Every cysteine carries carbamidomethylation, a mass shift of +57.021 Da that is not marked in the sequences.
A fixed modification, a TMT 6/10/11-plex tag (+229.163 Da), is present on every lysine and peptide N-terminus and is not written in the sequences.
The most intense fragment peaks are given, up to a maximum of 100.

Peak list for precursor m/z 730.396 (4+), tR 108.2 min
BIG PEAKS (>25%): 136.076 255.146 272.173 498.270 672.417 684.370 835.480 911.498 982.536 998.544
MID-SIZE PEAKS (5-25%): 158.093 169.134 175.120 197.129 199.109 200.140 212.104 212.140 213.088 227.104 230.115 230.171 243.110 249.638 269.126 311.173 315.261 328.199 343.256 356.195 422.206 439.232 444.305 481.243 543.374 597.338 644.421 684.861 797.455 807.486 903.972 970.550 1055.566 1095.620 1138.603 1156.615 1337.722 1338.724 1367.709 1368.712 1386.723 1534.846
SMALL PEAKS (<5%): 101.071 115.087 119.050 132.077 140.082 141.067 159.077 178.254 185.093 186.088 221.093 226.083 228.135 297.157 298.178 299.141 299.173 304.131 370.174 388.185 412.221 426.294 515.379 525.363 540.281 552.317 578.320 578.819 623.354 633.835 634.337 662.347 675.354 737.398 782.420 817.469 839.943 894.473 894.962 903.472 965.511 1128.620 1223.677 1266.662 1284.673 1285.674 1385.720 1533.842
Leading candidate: ITVEYYGTQTPVNQLANISVPEPR
Confidence in the match: confident
Next best: -
Elemental formula: C128[13C]4H209N32[15N]O41
Calculated mass: 2917.5388 Da
Bond coverage: 21 of 23
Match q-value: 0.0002
Source protein: Ribosome-recycling factor (frr, B8FRG2)
Location: 40-63
Fragment ions:
immonium Q	101.071
immonium Y	136.076
internal GT-H2O	141.067
y1-NH3+	158.093
internal GT	159.077
internal PV-CO	169.134
y1+	175.120
internal AN	186.088
internal PV	197.129
internal TP	199.109
internal NI-CO	200.140
internal TQ-H2O	212.104
internal YG	221.093
internal PE	227.104
internal NI	228.135
internal TQ	230.115
intact tag	230.171
internal NQ	243.110
y4++	249.638
y2-NH3+	255.146
y2+	272.173
internal TPV	298.178
y5++	299.173
internal PVN	311.173
a1+	315.261
b1+	343.256
internal NQL	356.195
internal GTQT	388.185
internal TPVN	412.221
b2-H2O+	426.294
internal PVNQ	439.232
b2+	444.305
y4-NH3+	481.243
y4+	498.270
a3+	515.379
b3-H2O+	525.363
b3+	543.374
internal PVNQL	552.317
y5+	597.338
internal PVNQLA	623.354
a4+	644.421
b4+	672.417
y6+	684.370
y7+	797.455
a5+	807.486
b5-H2O+	817.469
b5+	835.480
y8-NH3+	894.473
y8+	911.498
y9-NH3+	965.511
a6+	970.550
y9+	982.536
b6+	998.544
b7+	1055.566
y10+	1095.620
a8+	1128.620
b8-H2O+	1138.603
b8+	1156.615
y11+	1223.677
b9-H2O+	1266.662
b9+	1284.673
b9+ isotope	1285.674
y12+	1337.722
y12+ isotope	1338.724
b10-H2O+	1367.709
b10-H2O+ isotope	1368.712
b10+	1385.720
b10+ isotope	1386.723
y14+	1533.842
y14+ isotope	1534.846

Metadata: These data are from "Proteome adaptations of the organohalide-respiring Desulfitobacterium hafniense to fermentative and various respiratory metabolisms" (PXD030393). The sample was obtained from Desulfitobacterium hafniense DCB-2. Digestion: trypsin. MS/MS on Orbitrap Fusion Lumos, fragmentation by HCD.